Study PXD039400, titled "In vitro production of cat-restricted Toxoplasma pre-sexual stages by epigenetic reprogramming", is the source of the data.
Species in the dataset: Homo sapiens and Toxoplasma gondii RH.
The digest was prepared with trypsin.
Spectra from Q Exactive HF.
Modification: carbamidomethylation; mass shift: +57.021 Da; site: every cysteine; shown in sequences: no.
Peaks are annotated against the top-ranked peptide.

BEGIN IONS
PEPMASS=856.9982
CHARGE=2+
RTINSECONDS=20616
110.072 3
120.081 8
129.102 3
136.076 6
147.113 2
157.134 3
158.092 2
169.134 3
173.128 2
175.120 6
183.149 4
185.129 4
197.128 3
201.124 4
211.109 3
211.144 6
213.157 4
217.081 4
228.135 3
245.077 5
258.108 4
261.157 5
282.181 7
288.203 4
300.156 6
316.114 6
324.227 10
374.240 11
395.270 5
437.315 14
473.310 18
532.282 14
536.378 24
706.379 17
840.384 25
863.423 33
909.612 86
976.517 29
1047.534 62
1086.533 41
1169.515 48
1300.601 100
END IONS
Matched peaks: 147.113 [y1 +K]; 261.157 [y2 +N]; 374.240 [y3 +I]; 473.310 [y4 +V]; 909.612 [y8]; 185.129 [b2 +LA]; 300.156 [b3 +D]; 129.102 [y1-H2O]; 157.134 [a2]; 316.114 [internal ADE]; 324.227 [internal LPL]; 437.315 [internal LPLL]; 120.081 [Imm-F]
Putative IDs: {"LADEFDLPLLIVINK": 0.99}
Monoisotopic mass: 1711.9760 Da
Intensity explained: 27%
Bonds covered: 7 of 14
Order not fixed by the main ion series: L1-A2, E4-L7, P8-I11